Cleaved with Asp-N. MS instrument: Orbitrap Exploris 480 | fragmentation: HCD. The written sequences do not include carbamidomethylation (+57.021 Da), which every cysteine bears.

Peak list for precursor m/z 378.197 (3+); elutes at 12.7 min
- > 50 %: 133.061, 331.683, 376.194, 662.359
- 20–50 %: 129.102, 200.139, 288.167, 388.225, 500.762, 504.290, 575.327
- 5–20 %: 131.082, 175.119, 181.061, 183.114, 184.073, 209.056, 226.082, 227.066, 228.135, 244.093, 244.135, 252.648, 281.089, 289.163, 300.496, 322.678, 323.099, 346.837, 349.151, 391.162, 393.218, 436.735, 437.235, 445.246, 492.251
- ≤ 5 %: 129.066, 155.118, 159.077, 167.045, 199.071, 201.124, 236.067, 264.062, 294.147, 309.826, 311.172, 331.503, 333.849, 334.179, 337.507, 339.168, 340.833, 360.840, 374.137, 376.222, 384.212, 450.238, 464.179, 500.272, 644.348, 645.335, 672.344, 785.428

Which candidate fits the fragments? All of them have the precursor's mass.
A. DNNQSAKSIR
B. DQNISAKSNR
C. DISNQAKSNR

The answer is B.

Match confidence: almost certain
Annotated peaks:
internal-SA-CO: 131.082
internal-SA: 159.077
y1: 175.119
internal-IS-H2O: 183.114
internal-AK: 200.139
internal-IS: 201.124
b2-H2O: 226.082
b2-NH3: 227.066
internal-NI: 228.135
b2: 244.093
y4-NH3++: 244.135
y4++: 252.648
y5++: 288.167
y2: 289.163
y6-H2O++: 322.678
y6++: 331.683
y3: 376.194
y7++: 388.225
y8-NH3++: 436.735
y8++: 445.246
y9-H2O++: 500.272
y9-NH3++: 500.762
y4: 504.290
y5: 575.327
y6-H2O: 644.348
y6-NH3: 645.335
y6: 662.359